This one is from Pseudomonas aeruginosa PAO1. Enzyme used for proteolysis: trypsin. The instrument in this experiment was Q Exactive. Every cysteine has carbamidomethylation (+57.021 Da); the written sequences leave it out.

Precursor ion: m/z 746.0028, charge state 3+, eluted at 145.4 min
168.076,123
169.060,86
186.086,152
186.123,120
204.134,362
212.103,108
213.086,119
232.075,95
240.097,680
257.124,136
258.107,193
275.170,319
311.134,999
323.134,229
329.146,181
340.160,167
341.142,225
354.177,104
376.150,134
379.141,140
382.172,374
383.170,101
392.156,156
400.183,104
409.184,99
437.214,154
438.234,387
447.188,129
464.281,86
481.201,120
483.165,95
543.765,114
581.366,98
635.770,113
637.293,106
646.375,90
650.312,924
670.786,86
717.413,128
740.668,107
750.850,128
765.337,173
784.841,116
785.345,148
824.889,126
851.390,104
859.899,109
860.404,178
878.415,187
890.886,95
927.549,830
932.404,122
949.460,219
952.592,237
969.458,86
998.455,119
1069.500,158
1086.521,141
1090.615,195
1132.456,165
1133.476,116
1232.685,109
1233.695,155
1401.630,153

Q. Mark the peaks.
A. 204.134 = y2, 275.170 = y3, 438.234 = y4, 650.312 = y6, 765.337 = y7, 383.170 = y7^2+, 878.415 = y8, 949.460 = y9, 1086.521 = y10, 543.765 = y10^2+, 1401.630 = y13, 750.850 = y14^2+, 859.899 = y16^2+, 186.086 = b2, 257.124 = b3, 186.123 = y2-H2O, 860.404 = y8-H2O, 1069.500 = y10-NH3, 851.390 = y16-NH3^2+, 168.076 = b2-H2O, 169.060 = b2-NH3, 240.097 = b3-NH3, 340.160 = b4-H2O, 341.142 = b4-NH3, 932.404 = b9-H2O, 1132.456 = b11-H2O, 670.786 = b13-H2O^2+, 784.841 = b15-H2O^2+, 785.345 = b15-NH3^2+, 890.886 = b17-H2O^2+, 213.086 = int DP, 232.075 = int CA, 376.150 = int PDY, 379.141 = int CAF, 409.184 = int AEHA, 437.214 = int HALD, 447.188 = int PDYA

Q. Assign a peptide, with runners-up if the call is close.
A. QGATCAFVDAEHALDPDYAGK
Conf.: firm
Other candidates: none in contention
Apparently also in the isolation window: EQAAYPLASLVEAK, 2+, precursor 745.40. Ions: 258.107 = b2, 329.146 = b3, 400.183 = b4, 646.375 = y6, 717.413 = y7, 927.549 = y9, 1090.615 = y10, 1232.685 = y12